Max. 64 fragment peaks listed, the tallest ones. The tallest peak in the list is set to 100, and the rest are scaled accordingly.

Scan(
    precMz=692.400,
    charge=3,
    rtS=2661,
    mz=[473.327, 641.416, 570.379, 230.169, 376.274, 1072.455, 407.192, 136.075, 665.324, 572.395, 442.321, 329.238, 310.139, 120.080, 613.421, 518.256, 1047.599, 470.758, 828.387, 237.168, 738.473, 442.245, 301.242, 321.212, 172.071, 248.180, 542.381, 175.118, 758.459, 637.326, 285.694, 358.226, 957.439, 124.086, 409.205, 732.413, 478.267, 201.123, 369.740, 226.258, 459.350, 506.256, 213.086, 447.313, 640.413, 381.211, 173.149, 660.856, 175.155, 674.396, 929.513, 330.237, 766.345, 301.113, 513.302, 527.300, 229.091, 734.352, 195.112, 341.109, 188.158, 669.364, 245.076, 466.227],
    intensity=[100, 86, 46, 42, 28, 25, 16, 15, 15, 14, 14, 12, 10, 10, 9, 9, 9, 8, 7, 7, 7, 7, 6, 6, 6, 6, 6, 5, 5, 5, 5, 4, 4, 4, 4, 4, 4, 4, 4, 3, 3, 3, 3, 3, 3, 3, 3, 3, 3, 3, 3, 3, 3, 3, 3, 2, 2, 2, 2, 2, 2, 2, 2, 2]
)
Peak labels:
- y1, 376.27
- y2, 473.33
- y2^2, 237.17
- y3, 572.40
- y5, 758.46
- y11^2, 669.36
- b1, 329.24
- b2, 442.32
- b3, 570.38
- b4, 641.42
- b5, 738.47
- b8, 1047.60
- y11-17^2, 660.86
- a1, 301.24
- a3, 542.38
- a4, 613.42
- internal-GN, 172.07
- internal-PP, 195.11
- internal-PD, 213.09
- internal-GNG, 229.09
- internal-NGE, 301.11
- internal-PPD, 310.14
- internal-PPPD, 407.19
- internal-PPDV, 409.21
- internal-PPDVG, 466.23
- internal-PPPDV, 506.26
- intact tag, 230.17
First choice: [+229.1629]-VLQAPPPDVGNGEVPK[+229.1629], probability 99%
Monoisotopic mass: 2074.1828 Da; Explained intensity: 69%; Bonds covered: 10 of 15; From protein: Remodeling and spacing factor 1 (RSF1, Q96T23); Location: 50-65; Measured neutral mass: 2074.178 Da; Residues whose order the peaks leave open: P6-D8, V9-N11, G12-E13

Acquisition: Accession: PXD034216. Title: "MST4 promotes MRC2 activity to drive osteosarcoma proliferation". The sample was obtained from Homo sapiens. The study examines how the kinase MST4 drives osteosarcoma cell proliferation. SaOS-2 osteosarcoma cells overexpressing MST4 were compared with empty-vector control cells (three dish replicates each) by TMT-labelled quantitative proteomics, with follow-up PRM validation and siRNA knockdown of candidate proteins. Recorded for this sample: strain: SaOS-2; material: osteosarcoma cells; tmt mix: MST4 overexpression and empty vector control, three replicates each. The peptides come from proteins digested with trypsin. Mass spectrometer Orbitrap Fusion, fragmentation HCD.